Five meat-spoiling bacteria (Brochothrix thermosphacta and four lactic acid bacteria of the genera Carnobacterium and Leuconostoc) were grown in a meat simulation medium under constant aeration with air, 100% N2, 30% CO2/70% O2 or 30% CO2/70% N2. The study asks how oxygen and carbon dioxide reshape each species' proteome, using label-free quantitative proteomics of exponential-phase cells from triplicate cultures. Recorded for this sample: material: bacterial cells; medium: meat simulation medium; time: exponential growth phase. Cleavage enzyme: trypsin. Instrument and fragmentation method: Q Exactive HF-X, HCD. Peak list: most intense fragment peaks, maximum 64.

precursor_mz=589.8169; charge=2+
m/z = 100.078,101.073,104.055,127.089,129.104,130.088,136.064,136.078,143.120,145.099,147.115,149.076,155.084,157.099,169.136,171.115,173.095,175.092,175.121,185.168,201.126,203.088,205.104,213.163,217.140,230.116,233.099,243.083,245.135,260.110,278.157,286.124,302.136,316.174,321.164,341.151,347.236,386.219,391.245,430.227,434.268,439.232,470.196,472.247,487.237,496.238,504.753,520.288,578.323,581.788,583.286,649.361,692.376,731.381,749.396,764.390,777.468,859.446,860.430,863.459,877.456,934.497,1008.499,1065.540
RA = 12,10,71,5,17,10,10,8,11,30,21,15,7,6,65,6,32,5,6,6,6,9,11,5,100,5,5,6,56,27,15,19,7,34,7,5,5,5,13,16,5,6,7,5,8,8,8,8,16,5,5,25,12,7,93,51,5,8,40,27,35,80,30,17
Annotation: immonium M 104.055 | y1-H2O 129.104 | y1-NH3 130.088 | int(AV-CO) 143.120 | y1 147.115 | int(AV) 171.115 | int(MA-CO) 175.092 | int(SL) 201.126 | int(MA) 203.088 | a2 217.140 | b2 245.135 | b3 316.174 | y3 347.236 | y4 434.268 | y6 578.323 | y7 649.361 | y8 764.390 | y9 863.459 | y10 934.497 | y11 1065.540
Match: IMAVN(+0.98)AGSSSLK - 99%
Formula: C49H87N13O18S
Precursor mass error: +15.2 ppm
Intensity explained: 47%
Bonds covered: 9 of 11
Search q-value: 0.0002
Protein match: Acetate kinase (ackA, A0A1D2LLN0)
Residues: 4-15
Taxon: Brochothrix thermosphacta
Order not shown by the fragments: G7-S8, S10-L11